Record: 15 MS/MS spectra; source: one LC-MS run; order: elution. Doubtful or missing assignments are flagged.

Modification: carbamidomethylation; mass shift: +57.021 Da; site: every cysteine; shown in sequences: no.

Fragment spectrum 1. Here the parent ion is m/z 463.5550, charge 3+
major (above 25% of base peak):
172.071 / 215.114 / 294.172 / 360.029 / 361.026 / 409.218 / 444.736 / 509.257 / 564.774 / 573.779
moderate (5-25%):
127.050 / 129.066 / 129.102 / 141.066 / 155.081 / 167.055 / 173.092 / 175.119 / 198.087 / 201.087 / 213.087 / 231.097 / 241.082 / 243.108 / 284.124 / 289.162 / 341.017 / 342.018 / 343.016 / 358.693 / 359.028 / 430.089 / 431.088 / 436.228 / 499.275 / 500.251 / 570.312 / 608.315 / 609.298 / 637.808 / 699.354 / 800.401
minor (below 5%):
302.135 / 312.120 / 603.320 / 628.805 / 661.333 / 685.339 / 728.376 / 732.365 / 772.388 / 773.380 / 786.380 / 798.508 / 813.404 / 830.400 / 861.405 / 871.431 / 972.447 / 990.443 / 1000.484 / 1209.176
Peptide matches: {"GGGAEEATEAGR[Methyl]GGR": 0.85, "anything else": 0.15}
Elemental formula: C53H89N21O23 | Taxon: Homo sapiens | Measured neutral mass: 1387.643 Da
Annotation:
175.119,y1
289.162,y3
294.172,y6 2+
358.693,y7 2+
409.218,y8 2+
444.736,y9 2+
509.257,y10 2+
573.779,y11 2+
609.298,y12 2+
637.808,y13 2+
172.071,b3
243.108,b4
215.114,y2-NH3
499.275,y5-NH3
570.312,y6-NH3
699.354,y7-NH3
800.401,y8-NH3
871.431,y9-NH3
1000.484,y10-NH3
500.251,y10-H2O 2+
564.774,y11-H2O 2+
628.805,y13-H2O 2+
129.066,internal GA
155.081,internal AT-H2O
173.092,internal AT
201.087,internal AE
213.087,internal TE-H2O
231.097,internal TE
284.124,internal EAT-H2O
302.135,internal EAT

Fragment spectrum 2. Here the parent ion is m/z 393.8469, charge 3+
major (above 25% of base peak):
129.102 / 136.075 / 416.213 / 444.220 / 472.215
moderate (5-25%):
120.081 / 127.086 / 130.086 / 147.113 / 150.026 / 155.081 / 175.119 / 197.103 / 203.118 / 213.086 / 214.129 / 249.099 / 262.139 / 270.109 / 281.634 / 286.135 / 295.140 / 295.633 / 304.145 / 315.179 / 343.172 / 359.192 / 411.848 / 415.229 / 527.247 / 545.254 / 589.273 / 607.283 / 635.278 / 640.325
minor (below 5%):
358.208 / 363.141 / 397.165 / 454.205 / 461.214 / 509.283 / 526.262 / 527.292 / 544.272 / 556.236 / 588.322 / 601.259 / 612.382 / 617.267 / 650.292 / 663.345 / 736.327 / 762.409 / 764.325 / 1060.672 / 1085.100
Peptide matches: {"GREEYEGPN[Deamidated]K": 0.99}
Elemental formula: C49H74N14O20 | Measured neutral mass: 1178.519 Da
Annotation:
147.113,y1
262.139,y2
359.192,y3
416.213,y4
545.254,y5
214.129,b2
343.172,b3
472.215,b4
635.278,b5
764.325,b6
129.102,y1-H2O
130.086,y1-NH3
527.247,y5-H2O
197.103,b2-NH3
454.205,b4-H2O
617.267,b5-H2O
315.179,a3
444.220,a4
607.283,a5
736.327,a6
127.086,internal GP-CO
155.081,internal GP
213.086,internal PN[Deamidated]
270.109,internal GPN[Deamidated]
136.075,Imm-Y

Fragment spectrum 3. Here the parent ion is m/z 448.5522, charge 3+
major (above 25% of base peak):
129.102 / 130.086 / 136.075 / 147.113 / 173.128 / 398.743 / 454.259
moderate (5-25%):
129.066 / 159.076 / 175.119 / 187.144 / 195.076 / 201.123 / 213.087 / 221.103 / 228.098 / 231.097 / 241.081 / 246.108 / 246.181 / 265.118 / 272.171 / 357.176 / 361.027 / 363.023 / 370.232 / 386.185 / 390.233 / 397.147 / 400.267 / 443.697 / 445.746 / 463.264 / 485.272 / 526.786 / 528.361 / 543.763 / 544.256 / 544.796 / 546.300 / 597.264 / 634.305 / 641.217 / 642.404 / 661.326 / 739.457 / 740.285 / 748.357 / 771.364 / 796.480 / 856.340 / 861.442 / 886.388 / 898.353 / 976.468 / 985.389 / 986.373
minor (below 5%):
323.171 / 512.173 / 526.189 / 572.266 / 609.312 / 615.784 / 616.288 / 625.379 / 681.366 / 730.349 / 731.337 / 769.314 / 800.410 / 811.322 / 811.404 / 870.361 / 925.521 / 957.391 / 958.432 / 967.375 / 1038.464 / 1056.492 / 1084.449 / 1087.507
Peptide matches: {"LSSAVDHGSDEVK": 0.99}
Elemental formula: C55H90N16O23 | Taxon: Homo sapiens | Measured neutral mass: 1342.635 Da
Annotation:
147.113,y1
246.181,y2
634.305,y6
771.364,y7
386.185,y7 2+
886.388,y8
443.697,y8 2+
1056.492,y10
572.266,y11 2+
615.784,y12 2+
201.123,b2
129.102,y1-H2O
130.086,y1-NH3
616.288,y6-H2O
173.128,a2
228.098,internal SSA-H2O
246.108,internal SSA
397.147,internal DHGS

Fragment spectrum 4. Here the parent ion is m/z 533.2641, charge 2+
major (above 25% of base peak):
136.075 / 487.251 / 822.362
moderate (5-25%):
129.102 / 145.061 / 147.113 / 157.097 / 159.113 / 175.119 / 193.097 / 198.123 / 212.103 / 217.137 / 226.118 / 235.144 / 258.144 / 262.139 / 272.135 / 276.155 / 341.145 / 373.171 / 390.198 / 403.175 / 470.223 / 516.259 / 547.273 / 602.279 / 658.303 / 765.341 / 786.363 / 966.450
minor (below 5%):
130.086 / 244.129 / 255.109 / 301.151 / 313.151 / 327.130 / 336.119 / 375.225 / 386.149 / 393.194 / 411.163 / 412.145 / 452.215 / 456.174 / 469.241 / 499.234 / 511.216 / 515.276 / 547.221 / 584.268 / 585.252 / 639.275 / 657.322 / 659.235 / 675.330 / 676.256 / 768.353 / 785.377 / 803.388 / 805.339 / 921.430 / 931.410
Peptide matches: {"VYQQGDLDK": 0.99}
Elemental formula: C46H72N12O17 | Measured neutral mass: 1064.514 Da
Annotation:
147.113,y1
262.139,y2
375.225,y3
547.273,y5
675.330,y6
803.388,y7
966.450,y8
129.102,y1-H2O
130.086,y1-NH3
244.129,y2-H2O
657.322,y6-H2O
658.303,y6-NH3
785.377,y7-H2O
393.194,y7-H2O 2+
235.144,a2
136.075,Imm-Y

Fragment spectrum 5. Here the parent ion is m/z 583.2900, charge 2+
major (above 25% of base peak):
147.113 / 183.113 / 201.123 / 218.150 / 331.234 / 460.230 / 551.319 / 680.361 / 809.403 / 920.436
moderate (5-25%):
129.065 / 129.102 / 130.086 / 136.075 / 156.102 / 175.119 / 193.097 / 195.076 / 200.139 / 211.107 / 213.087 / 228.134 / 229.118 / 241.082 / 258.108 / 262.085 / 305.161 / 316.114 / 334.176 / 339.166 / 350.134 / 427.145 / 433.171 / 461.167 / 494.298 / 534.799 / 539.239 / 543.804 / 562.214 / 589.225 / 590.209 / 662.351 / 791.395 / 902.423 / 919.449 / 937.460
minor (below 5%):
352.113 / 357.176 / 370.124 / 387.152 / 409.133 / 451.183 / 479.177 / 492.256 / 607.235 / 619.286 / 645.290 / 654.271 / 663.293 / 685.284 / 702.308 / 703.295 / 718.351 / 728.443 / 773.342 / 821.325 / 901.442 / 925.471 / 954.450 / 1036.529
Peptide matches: {"EVQEEGYLAK": 0.99}
Elemental formula: C51H80N12O19 | Measured neutral mass: 1164.565 Da
Annotation:
147.113,y1
218.150,y2
331.234,y3
494.298,y4
551.319,y5
680.361,y6
809.403,y7
937.460,y8
1036.529,y9
229.118,b2
357.176,b3
129.102,y1-H2O
130.086,y1-NH3
200.139,y2-H2O
662.351,y6-H2O
791.395,y7-H2O
919.449,y8-H2O
920.436,y8-NH3
460.230,y8-H2O 2+
211.107,b2-H2O
339.166,b3-H2O
654.271,b6-H2O
201.123,a2
228.134,internal VQ
258.108,internal QE
316.114,internal EEG
334.176,internal GYL
350.134,internal EGY
387.152,internal QEE
479.177,internal EEGY
136.075,Imm-Y

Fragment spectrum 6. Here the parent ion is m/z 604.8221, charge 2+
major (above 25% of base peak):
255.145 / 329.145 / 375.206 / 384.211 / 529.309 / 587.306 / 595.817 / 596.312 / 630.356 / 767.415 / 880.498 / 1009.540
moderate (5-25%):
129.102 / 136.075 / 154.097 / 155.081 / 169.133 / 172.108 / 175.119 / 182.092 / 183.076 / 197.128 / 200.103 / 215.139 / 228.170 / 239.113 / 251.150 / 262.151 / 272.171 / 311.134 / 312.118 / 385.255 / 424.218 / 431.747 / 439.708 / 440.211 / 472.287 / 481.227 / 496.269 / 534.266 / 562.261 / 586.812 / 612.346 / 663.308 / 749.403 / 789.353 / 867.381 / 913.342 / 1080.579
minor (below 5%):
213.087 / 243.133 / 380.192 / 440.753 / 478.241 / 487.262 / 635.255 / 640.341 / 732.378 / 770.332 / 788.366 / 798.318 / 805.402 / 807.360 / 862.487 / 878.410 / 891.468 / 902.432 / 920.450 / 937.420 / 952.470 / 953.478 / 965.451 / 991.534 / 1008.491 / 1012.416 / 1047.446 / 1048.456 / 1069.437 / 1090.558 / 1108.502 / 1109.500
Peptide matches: {"QAELHTGSLPR": 0.99}
Elemental formula: C51H85N17O17 | Taxon: Homo sapiens | Measured neutral mass: 1207.630 Da
Annotation:
175.119,y1
272.171,y2
385.255,y3
472.287,y4
529.309,y5
630.356,y6
767.415,y7
384.211,y7 2+
880.498,y8
440.753,y8 2+
1009.540,y9
1080.579,y10
200.103,b2
329.145,b3
255.145,y2-NH3
612.346,y6-H2O
749.403,y7-H2O
375.206,y7-H2O 2+
862.487,y8-H2O
431.747,y8-H2O 2+
991.534,y9-H2O
496.269,y9-H2O 2+
182.092,b2-H2O
183.076,b2-NH3
311.134,b3-H2O
312.118,b3-NH3
424.218,b4-H2O
562.261,b5-NH3
663.308,b6-NH3
807.360,b8-NH3
920.450,b9-NH3
172.108,a2
595.817,prec-H2O 2+
596.312,prec-NH3 2+
215.139,internal EL-CO
239.113,internal HT
243.133,internal EL
251.150,internal LH
380.192,internal ELH

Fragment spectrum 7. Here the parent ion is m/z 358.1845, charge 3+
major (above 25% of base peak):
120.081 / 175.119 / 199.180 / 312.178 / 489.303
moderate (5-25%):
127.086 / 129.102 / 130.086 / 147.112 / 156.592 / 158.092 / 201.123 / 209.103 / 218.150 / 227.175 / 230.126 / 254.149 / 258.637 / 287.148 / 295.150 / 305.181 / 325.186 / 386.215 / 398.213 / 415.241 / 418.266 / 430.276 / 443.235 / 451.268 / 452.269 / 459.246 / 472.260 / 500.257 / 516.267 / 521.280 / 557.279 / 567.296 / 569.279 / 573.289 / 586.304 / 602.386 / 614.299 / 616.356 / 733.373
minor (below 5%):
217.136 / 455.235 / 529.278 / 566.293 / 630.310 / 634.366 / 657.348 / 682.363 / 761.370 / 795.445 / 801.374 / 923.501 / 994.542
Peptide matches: {"SR[Dimethyl]GGGGGGFHR": 0.85, "anything else": 0.15}
Elemental formula: C44H69N19O13 | Measured neutral mass: 1071.532 Da
Annotation:
175.119,y1
312.178,y2
156.592,y2 2+
459.246,y3
230.126,y3 2+
516.267,y4
258.637,y4 2+
573.289,y5
287.148,y5 2+
630.310,y6
801.374,y9
386.215,b4
443.235,b5
500.257,b6
557.279,b7
614.299,b8
761.370,b9
158.092,y1-NH3
295.150,y2-NH3
415.241,a5
472.260,a6
586.304,a8
733.373,a9
120.081,Imm-F

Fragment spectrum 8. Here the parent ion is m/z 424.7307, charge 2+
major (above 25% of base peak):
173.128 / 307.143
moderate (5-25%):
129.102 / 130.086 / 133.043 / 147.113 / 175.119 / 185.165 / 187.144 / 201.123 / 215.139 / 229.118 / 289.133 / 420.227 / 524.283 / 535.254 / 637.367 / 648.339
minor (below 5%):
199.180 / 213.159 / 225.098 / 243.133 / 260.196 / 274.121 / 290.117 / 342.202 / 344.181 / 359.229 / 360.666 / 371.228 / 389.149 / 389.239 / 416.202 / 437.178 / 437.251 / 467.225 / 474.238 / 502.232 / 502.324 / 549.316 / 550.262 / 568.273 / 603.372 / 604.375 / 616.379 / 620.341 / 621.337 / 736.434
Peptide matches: {"SLLDICK": 0.99}
Elemental formula: C36H65N9O12S | Measured neutral mass: 847.447 Da
Annotation:
147.113,y1
307.143,y2
420.227,y3
535.254,y4
648.339,y5
201.123,b2
129.102,y1-H2O
130.086,y1-NH3
289.133,y2-H2O
290.117,y2-NH3
173.128,a2
229.118,internal LD
274.121,internal IC
342.202,internal LLD
389.149,internal DIC
502.232,internal LDIC
133.043,Imm-C(cam)

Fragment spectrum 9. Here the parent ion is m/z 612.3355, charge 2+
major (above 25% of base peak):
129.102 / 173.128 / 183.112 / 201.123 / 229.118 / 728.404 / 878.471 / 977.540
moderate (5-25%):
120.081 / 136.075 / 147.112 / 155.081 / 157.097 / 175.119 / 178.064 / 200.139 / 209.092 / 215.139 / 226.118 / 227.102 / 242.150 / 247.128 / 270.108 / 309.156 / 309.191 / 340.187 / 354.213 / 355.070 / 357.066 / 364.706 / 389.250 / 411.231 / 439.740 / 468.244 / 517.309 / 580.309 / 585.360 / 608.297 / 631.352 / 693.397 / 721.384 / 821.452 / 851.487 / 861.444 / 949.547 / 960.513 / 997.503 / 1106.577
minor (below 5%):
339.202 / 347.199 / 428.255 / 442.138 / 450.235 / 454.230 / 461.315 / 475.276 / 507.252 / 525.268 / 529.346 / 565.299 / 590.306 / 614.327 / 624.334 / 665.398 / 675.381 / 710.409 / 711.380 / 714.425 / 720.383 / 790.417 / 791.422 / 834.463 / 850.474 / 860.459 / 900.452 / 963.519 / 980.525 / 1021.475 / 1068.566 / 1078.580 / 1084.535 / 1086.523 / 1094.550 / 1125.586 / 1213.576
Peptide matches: {"KGPAPELQGVEV": 0.99}
Elemental formula: C54H90N14O18 | Measured neutral mass: 1222.656 Da
Annotation:
247.128,y2
354.213,b4
580.309,b6
693.397,b7
347.199,b7 2+
821.452,b8
411.231,b8 2+
878.471,b9
439.740,b9 2+
977.540,b10
1106.577,b11
229.118,y2-H2O
675.381,b7-H2O
860.459,b9-H2O
861.444,b9-NH3
960.513,b10-NH3
665.398,a7
850.474,a9
949.547,a10
226.118,internal GPA
340.187,internal PEL
468.244,internal PELQ
525.268,internal PELQG
624.334,internal PELQGV

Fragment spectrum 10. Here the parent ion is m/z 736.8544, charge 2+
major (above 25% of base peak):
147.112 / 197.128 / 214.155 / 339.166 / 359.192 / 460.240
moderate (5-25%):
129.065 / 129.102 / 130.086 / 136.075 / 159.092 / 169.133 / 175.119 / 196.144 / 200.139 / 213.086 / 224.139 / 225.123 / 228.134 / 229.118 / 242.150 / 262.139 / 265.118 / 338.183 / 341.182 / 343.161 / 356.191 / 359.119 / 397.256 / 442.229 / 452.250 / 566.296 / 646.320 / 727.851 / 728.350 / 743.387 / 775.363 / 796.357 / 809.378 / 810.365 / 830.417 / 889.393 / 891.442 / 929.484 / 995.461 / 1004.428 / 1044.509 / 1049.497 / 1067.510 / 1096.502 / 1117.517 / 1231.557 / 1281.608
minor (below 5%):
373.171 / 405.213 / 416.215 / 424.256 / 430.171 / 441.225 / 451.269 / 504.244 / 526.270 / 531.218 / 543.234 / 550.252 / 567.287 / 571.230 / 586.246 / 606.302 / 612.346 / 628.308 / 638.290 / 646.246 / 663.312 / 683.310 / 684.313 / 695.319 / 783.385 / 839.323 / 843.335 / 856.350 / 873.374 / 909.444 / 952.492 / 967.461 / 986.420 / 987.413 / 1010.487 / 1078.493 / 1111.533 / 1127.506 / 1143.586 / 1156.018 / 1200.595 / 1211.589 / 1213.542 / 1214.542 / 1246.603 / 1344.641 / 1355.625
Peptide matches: {"QLNLN[Deamidated]NEWTPDK": 0.95}
Elemental formula: C64H97N17O23 | Measured neutral mass: 1471.694 Da
Annotation:
147.112,y1
262.139,y2
359.192,y3
460.240,y4
646.320,y5
775.363,y6
1004.428,y8
1117.517,y9
1231.557,y10
1344.641,y11
242.150,b2
356.191,b3
129.102,y1-H2O
130.086,y1-NH3
341.182,y3-H2O
442.229,y4-H2O
628.308,y5-H2O
986.420,y8-H2O
987.413,y8-NH3
550.252,y9-H2O 2+
1213.542,y10-H2O
1214.542,y10-NH3
224.139,b2-H2O
225.123,b2-NH3
338.183,b3-H2O
339.166,b3-NH3
451.269,b4-H2O
452.250,b4-NH3
566.296,b5-H2O
809.378,b7-H2O
810.365,b7-NH3
995.461,b8-H2O
1096.502,b9-H2O
214.155,a2
727.851,prec-H2O 2+
200.139,internal LN-CO
213.086,internal PD
228.134,internal LN
229.118,internal LN[Deamidated]
343.161,internal NLN[Deamidated]
359.119,internal N[Deamidated]NE
430.171,internal NEW
531.218,internal NEWT
159.092,Imm-W
728.350,prec-H2O 2+ iso1

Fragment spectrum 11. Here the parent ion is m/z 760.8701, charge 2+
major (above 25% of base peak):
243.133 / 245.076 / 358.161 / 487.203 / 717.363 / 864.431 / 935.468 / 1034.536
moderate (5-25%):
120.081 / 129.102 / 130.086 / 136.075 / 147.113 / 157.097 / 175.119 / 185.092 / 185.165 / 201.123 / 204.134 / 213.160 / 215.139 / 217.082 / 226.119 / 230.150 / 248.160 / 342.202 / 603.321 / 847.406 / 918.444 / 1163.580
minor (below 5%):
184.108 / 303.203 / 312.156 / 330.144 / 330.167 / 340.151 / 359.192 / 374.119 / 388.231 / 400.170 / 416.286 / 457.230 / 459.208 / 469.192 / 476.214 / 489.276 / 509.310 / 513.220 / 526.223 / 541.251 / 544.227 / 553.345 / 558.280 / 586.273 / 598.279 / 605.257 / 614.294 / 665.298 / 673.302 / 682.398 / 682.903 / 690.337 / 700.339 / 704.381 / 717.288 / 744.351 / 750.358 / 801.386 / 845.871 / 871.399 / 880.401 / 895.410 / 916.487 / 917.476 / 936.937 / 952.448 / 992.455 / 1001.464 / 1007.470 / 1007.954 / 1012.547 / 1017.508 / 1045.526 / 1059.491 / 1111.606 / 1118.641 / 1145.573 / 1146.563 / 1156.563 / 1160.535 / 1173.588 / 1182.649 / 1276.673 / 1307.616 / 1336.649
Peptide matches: {"DELEVAFNNTNVR": 0.99}
Elemental formula: C64H101N19O24 | Measured neutral mass: 1519.726 Da
Annotation:
175.119,y1
388.231,y3
489.276,y4
603.321,y5
717.363,y6
864.431,y7
935.468,y8
1034.536,y9
1163.580,y10
1276.673,y11
245.076,b2
358.161,b3
487.203,b4
586.273,b5
700.339,y6-NH3
847.406,y7-NH3
918.444,y8-NH3
1017.508,y9-NH3
1145.573,y10-H2O
1146.563,y10-NH3
340.151,b3-H2O
469.192,b4-H2O
217.082,a2
330.167,a3
459.208,a4
558.280,a5
215.139,internal EL-CO
243.133,internal EL
342.202,internal LEV
120.081,Imm-F

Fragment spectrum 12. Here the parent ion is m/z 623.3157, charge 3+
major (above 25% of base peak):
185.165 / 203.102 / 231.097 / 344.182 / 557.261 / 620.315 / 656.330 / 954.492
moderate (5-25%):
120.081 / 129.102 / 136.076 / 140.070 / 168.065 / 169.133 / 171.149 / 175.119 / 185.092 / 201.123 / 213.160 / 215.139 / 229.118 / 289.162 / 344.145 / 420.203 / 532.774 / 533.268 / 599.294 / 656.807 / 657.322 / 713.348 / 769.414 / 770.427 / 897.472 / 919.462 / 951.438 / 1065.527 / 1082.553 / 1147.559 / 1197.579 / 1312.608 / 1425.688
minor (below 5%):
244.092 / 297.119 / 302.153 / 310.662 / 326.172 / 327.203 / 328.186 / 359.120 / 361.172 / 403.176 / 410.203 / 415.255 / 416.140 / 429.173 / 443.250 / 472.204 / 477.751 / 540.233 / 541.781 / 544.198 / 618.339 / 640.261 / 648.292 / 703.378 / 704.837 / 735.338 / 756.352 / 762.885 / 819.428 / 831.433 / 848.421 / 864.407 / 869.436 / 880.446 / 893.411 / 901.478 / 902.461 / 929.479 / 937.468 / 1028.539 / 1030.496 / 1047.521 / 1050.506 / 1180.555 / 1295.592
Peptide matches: {"TELVLDDQGQLVHMNR": 0.99}
Elemental formula: C78H130N24O27S | Measured neutral mass: 1866.925 Da
Annotation:
175.119,y1
289.162,y2
420.203,y3
557.261,y4
656.330,y5
769.414,y6
897.472,y7
954.492,y8
477.751,y8 2+
1082.553,y9
541.781,y9 2+
1197.579,y10
599.294,y10 2+
1312.608,y11
656.807,y11 2+
1425.688,y12
713.348,y12 2+
762.885,y13 2+
819.428,y14 2+
231.097,b2
344.182,b3
443.250,b4
403.176,y3-NH3
540.233,y4-NH3
880.446,y7-NH3
937.468,y8-NH3
1065.527,y9-NH3
533.268,y9-NH3 2+
1180.555,y10-NH3
648.292,y11-NH3 2+
704.837,y12-NH3 2+
326.172,b3-H2O
203.102,a2
415.255,a4
185.165,internal LV-CO
201.123,internal LD-CO
213.160,internal LV
229.118,internal LD
244.092,internal DQ
328.186,internal VLD
344.145,internal LDD
359.120,internal DDQ
416.140,internal DDQG
429.173,internal DQGQ
472.204,internal LDDQ

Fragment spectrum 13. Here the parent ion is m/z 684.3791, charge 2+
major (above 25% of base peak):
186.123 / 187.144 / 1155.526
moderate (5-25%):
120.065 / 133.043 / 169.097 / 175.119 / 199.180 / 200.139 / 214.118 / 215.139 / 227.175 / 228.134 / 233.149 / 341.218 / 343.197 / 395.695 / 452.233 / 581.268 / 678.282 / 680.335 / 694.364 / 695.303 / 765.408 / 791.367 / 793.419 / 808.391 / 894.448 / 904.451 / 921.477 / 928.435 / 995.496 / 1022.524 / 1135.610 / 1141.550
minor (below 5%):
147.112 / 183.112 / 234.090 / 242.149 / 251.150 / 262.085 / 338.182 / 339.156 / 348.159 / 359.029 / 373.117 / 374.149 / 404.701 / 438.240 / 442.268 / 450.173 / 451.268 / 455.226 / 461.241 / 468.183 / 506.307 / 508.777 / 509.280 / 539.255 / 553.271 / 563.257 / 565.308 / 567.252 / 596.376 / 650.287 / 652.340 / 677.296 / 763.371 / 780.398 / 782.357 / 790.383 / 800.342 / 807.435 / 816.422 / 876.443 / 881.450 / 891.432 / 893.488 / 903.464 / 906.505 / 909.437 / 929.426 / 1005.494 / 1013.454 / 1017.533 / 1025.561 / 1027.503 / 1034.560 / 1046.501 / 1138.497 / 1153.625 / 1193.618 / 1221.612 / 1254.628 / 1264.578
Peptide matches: {"TIQVENSHLILT": 0.99}
Elemental formula: C60H102N16O20 | Measured neutral mass: 1366.744 Da
Annotation:
120.065,y1
233.149,y2
596.376,y5
1025.561,y9
1153.625,y10
215.139,b2
343.197,b3
442.268,b4
909.437,b8
455.226,b8 2+
1022.524,b9
1135.610,b10
891.432,b8-H2O
1005.494,b9-NH3
187.144,a2
881.450,a8
338.182,internal SHL
341.218,internal IQV
451.268,internal SHLI
468.183,internal ENSH

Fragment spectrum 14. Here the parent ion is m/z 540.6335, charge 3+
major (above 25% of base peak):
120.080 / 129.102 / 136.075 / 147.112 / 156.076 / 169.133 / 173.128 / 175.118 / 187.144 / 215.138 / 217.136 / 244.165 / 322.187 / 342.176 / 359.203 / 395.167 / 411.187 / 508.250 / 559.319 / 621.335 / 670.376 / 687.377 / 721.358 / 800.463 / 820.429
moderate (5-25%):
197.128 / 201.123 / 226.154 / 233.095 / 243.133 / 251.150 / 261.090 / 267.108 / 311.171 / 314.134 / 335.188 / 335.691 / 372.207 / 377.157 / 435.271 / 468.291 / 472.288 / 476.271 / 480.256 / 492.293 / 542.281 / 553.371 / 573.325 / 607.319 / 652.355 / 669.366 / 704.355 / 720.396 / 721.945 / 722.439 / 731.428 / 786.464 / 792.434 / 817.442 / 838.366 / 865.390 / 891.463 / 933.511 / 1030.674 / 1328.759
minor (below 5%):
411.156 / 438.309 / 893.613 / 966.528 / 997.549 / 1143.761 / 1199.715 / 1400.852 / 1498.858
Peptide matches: {"ALHLGN[Deamidated]NVLQSLPSR": 0.95, "ALHLGNN[Deamidated]VLQSLPSR": 0.05}
Too few site-determining ions to place the modification firmly.
Elemental formula: C70H118N22O22 | Measured neutral mass: 1618.879 Da
Annotation, assuming the first:
175.118,y1
359.203,y3
472.288,y4
559.319,y5
687.377,y6
800.463,y7
322.187,b3
435.271,b4
492.293,b5
607.319,b6
721.358,b7
820.429,b8
933.511,b9
342.176,y3-NH3
669.366,y6-H2O
335.188,y6-H2O 2+
792.434,a8

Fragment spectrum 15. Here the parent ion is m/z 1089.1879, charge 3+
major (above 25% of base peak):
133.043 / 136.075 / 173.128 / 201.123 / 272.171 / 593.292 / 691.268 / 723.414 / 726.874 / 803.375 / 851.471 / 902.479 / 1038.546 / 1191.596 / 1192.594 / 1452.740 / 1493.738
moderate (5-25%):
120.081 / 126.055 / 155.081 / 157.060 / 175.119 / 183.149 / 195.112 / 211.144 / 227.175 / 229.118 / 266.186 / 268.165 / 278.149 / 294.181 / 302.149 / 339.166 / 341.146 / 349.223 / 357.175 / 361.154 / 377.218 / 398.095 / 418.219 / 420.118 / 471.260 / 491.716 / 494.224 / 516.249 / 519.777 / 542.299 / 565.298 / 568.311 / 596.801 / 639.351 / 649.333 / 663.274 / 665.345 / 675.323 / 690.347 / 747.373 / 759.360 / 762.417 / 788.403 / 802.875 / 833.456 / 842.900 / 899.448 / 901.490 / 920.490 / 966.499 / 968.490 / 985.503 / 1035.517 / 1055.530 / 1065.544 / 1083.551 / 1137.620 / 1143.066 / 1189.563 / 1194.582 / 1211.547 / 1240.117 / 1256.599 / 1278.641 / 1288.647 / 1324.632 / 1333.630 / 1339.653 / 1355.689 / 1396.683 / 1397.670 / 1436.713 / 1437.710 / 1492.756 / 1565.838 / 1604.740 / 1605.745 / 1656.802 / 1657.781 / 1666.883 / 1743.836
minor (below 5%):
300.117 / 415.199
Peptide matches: {"S[Phospho]ETPPVPPPPPYLASYPGFPENGAPGPPISR": 0.65, "SET[Phospho]PPVPPPPPYLASYPGFPENGAPGPPISR": 0.25}
Too few site-determining ions to place the modification firmly.
Taxon: Homo sapiens | Measured neutral mass: 3264.542 Da
Annotation, assuming the first:
175.119,y1
723.414,y7
851.471,y9
1492.756,y15
398.095,b3
691.268,b6
833.456,y9-H2O
300.117,b3-H3PO4
494.224,b5-H3PO4
593.292,b6-H3PO4
690.347,b7-H3PO4
663.274,a6
120.081,Imm-F
136.075,Imm-Y

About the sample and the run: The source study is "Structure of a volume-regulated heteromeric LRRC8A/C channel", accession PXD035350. The study's record names Homo sapiens and Mus musculus. Affinity-purified LRRC8A/C volume-regulated anion channel complexes from HEK293 cells (endogenous or overexpressed) were analysed by targeted mass spectrometry. Heavy-labelled reference peptides were used to determine the absolute ratio of LRRC8A to LRRC8C subunits. Affinity-purified complexes digested with iST kit, heavy peptides spiked in; nanoUPLC C18 column, 60 min gradient, Orbitrap Exploris 480 in PRM mode and DDA. The protease used was trypsin. Instrument | Orbitrap Exploris 480.